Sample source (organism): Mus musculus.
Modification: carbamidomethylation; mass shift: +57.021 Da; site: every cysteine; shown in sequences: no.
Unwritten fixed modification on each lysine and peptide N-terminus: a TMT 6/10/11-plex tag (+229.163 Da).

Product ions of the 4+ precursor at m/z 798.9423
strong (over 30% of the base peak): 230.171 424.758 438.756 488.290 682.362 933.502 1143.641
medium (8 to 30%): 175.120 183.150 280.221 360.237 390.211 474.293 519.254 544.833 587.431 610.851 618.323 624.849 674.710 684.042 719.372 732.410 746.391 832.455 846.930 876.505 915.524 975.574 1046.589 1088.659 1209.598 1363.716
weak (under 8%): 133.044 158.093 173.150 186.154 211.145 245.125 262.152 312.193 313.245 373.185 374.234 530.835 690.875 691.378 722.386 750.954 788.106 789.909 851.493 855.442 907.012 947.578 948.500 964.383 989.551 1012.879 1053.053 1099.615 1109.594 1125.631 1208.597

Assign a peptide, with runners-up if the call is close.
KCEVLCN[Deamidated]QSNKPITLTVEQSR [0.99]

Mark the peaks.
175.120 (y1) | 262.152 (y2) | 390.211 (y3) | 519.254 (y4) | 618.323 (y5) | 719.372 (y6) | 832.455 (y7) | 933.502 (y8) | 1046.589 (y9) | 1143.641 (y10) | 750.954 (y11(2+)) | 851.493 (y13(2+)) | 915.524 (y14(2+)) | 1053.053 (y16(2+)) | 1109.594 (y17(2+)) | 587.431 (b1) | 374.234 (b2(2+)) | 876.505 (b3) | 438.756 (b3(2+)) | 975.574 (b4) | 488.290 (b4(2+)) | 1088.659 (b5) | 544.833 (b5(2+)) | 624.849 (b6(2+)) | 1363.716 (b7) | 682.362 (b7(2+)) | 746.391 (b8(2+)) | 789.909 (b9(2+)) | 846.930 (b10(2+)) | 684.042 (b11(3+)) | 158.093 (y1-17) | 245.125 (y2-17) | 373.185 (y3-17) | 1125.631 (y10-18) | 907.012 (y14-17(2+)) | 947.578 (a4) | 183.150 (internal PI-28) | 211.145 (internal PI) | 312.193 (internal PIT) | 133.044 (C(cam) immonium) | 230.171 (whole tag)

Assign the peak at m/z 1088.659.
Ion: b5. m/z: 1088.659. Corresponds to the first 5 residues (KCEVL), charge 1+.

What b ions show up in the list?
b1, b2, b3, b4, b5, b6, b7, b8, b9, b10 and b11.